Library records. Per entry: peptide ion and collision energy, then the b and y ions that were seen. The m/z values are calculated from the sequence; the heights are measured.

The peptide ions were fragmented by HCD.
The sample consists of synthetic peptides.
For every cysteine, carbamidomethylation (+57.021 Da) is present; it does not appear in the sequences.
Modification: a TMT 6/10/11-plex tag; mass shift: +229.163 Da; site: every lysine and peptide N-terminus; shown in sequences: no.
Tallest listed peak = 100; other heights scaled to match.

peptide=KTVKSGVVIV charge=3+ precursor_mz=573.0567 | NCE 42
118.0863 [11] y1
231.1703 [28] y2
294.2177 [11] b1(2+)
344.7415 [11] b2(2+)
394.2757 [9] b3(2+)
565.8710 [11] y9(2+)
572.9047 [11] b4(2+)
587.4281 [7] b1
616.4207 [37] b5(2+)
644.9315 [96] b6(2+)
688.4758 [4] b2
694.4656 [100] b7(2+)
743.9998 [30] b8(2+)
787.5442 [4] b3
800.5419 [2] b9(2+)
1130.7346 [4] y9

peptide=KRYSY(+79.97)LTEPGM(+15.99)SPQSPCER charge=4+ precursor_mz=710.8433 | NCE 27
175.1190 [2] y1
281.1261 [4] y4(2+)
304.1616 [1] y2
324.6421 [2] y5(2+)
437.1978 [54] y7(2+)
464.1922 [1] y3
480.7138 [17] y8(2+)
527.2811 [9] b8(3+)
554.2315 [2] y9(2+)
559.6320 [8] b9(3+)
561.2449 [18] y4
578.6391 [20] b10(3+)
618.8307 [1] b5(2+)
627.6509 [24] b11(3+)
631.2686 [41] y11(2+)
648.2770 [22] y5
656.6616 [16] b12(3+)
675.3728 [4] b6(2+)
689.0125 [6] b13(3+)
725.8966 [7] b7(2+)
731.6987 [4] b14(3+)
760.7094 [4] b15(3+)
776.3356 [6] y6
790.4179 [100] b8(2+)
838.9443 [2] b9(2+)
867.4550 [33] b10(2+)
873.3883 [46] y7
940.9727 [19] b11(2+)
960.4203 [17] y8
984.4888 [12] b12(2+)
1164.4772 [1] y10
1261.5300 [1] y11

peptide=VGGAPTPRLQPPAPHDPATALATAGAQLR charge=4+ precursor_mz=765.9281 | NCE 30
175.1190 [4] y1
288.2030 [1] y2
329.2386 [2] b1
416.2616 [1] y3
483.2901 [1] b8(2+)
487.2987 [3] y4
514.3187 [3] b4
544.3202 [20] y5
569.3282 [18] b15(3+)
603.8615 [23] b10(2+)
607.6705 [100] b16(3+)
615.3573 [15] y6
620.8541 [10] y13(2+)
640.0214 [11] b17(3+)
652.3878 [3] b11(2+)
663.7004 [33] b18(3+)
697.3830 [19] b19(3+)
699.3798 [1] y21(3+)
712.4191 [5] b6
716.4050 [40] y7
721.0620 [37] b20(3+)
736.4328 [73] b13(2+)
746.8970 [1] y15(2+)
751.4135 [1] y22(3+)
758.7567 [29] b21(3+)
782.4358 [21] b22(3+)
784.9592 [3] b14(2+)
787.4421 [54] y8
795.4233 [6] y16(2+)
816.1183 [5] b23(3+)
853.4886 [18] b15(2+)
858.8045 [2] b25(3+)
882.4835 [2] b26(3+)
900.5261 [29] y9
911.0021 [70] b16(2+)
911.4912 [57] y28(3+)
925.1697 [1] b27(3+)
927.9947 [2] y19(2+)
971.5632 [21] y10
995.0470 [2] b18(2+)
1072.6110 [22] y11
1081.0894 [2] b20(2+)
1137.6315 [1] b21(2+)
1143.6481 [7] y12
1206.7156 [2] b10
1223.6738 [2] b23(2+)
1240.7008 [49] y13
1355.7278 [8] y14
1492.7866 [2] y15

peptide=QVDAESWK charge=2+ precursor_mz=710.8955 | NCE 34
358.2288 [88] b1
376.2757 [52] y1
457.2972 [30] b2
562.3550 [23] y2
572.3242 [100] b3
643.3613 [20] b4
649.3871 [52] y3
772.4039 [39] b5
778.4297 [13] y4
849.4668 [67] y5
859.4359 [25] b6
964.4937 [36] y6
1045.5151 [8] b7
1063.5621 [42] y7

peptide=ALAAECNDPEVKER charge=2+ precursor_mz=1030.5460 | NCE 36
175.1190 [14] y1
301.2073 [25] b1
304.1616 [5] y2
414.2914 [25] b2
485.3285 [21] b3
556.3656 [11] b4
685.4082 [13] b5
760.4879 [9] y4
845.4388 [4] b6
943.4901 [5] b13(2+)
959.4818 [4] b7
986.5832 [100] y6
1074.5087 [58] b8
1375.6837 [5] y9
1504.7263 [5] y10
1575.7634 [4] y11
1646.8005 [5] y12

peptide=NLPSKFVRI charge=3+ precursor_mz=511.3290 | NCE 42
132.1019 [3] y1
288.2030 [5] y2
344.2131 [85] b1
387.2714 [3] y3
446.3025 [2] y5(2+)
457.2972 [65] b2
489.8185 [1] y6(2+)
499.8236 [100] b5(2+)
534.3398 [5] y4
538.3449 [43] y7(2+)
554.3500 [1] b3
573.3578 [56] b6(2+)
594.8870 [8] y8(2+)
622.8920 [28] b7(2+)
641.3820 [5] b4
978.6298 [1] y6
1075.6825 [11] y7
1145.7083 [2] b6

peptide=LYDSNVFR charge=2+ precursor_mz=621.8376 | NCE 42
175.1190 [61] y1
322.1874 [10] y2
343.2543 [27] b1
421.2558 [5] y3
506.3176 [12] b2
535.2987 [3] y4
621.3445 [44] b3
622.3307 [100] y5
708.3766 [23] b4
737.3577 [6] y6
822.4195 [47] b5
900.4210 [11] y7
921.4879 [7] b6

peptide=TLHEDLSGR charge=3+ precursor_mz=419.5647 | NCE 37
175.1190 [43] y1
232.1404 [8] y2
291.1841 [17] b3(2+)
319.1725 [21] y3
331.2179 [57] b1
355.7054 [6] b4(2+)
407.1961 [6] y7(2+)
413.2188 [22] b5(2+)
432.2565 [41] y4
444.3019 [100] b2
547.2834 [33] y5
581.3608 [12] b3
676.3260 [30] y6
813.3849 [3] y7
825.4304 [2] b5

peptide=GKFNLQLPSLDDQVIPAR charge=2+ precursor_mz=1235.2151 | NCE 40
175.1190 [37] y1
287.1917 [5] b1
343.2088 [51] y3
456.2929 [10] y4
555.3613 [6] y5
644.4496 [27] b2
683.4199 [100] y6
791.5180 [16] b3
798.4468 [69] y7
836.4954 [6] b11(2+)
894.0088 [12] b12(2+)
905.5609 [55] b4
913.4738 [7] y8
958.0381 [7] b13(2+)
1018.6450 [24] b5
1146.7035 [65] b6
1210.6426 [36] y11
1259.7876 [26] b7
1323.7267 [10] y12
1564.8694 [5] y14

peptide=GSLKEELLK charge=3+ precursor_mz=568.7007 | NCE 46
287.1917 [28] b1
374.2237 [49] b2
376.2757 [100] y1
422.7865 [14] b4(2+)
487.3078 [74] b3
489.3598 [56] y2
551.8290 [94] b6(2+)
602.4438 [40] y3
608.3711 [26] b7(2+)
609.3971 [5] y6(2+)
664.9131 [7] b8(2+)
665.9391 [4] y7(2+)
709.4551 [5] y8(2+)
731.4865 [30] y4
844.5657 [4] b4
860.5291 [27] y5
973.6083 [10] b5
1102.6509 [12] b6
1215.7349 [3] b7

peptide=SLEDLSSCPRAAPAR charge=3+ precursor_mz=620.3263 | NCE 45
175.1190 [62] y1
246.1561 [3] y2
317.2022 [24] b1
343.2088 [15] y3
369.7221 [7] y7(2+)
414.2459 [13] y4
430.2863 [19] b2
449.7374 [2] y8(2+)
485.2831 [21] y5
493.2534 [2] y9(2+)
536.7695 [3] y10(2+)
559.3289 [23] b3
593.3115 [16] y11(2+)
650.8250 [3] y12(2+)
674.3558 [100] b4
687.8479 [5] b10(2+)
715.3463 [2] y13(2+)
738.4370 [1] y7
758.8850 [2] b12(2+)
771.8883 [1] y14(2+)
787.4399 [13] b5
842.9299 [1] b14(2+)
874.4719 [7] b6
961.5040 [3] b7
985.4996 [2] y9
1121.5345 [2] b8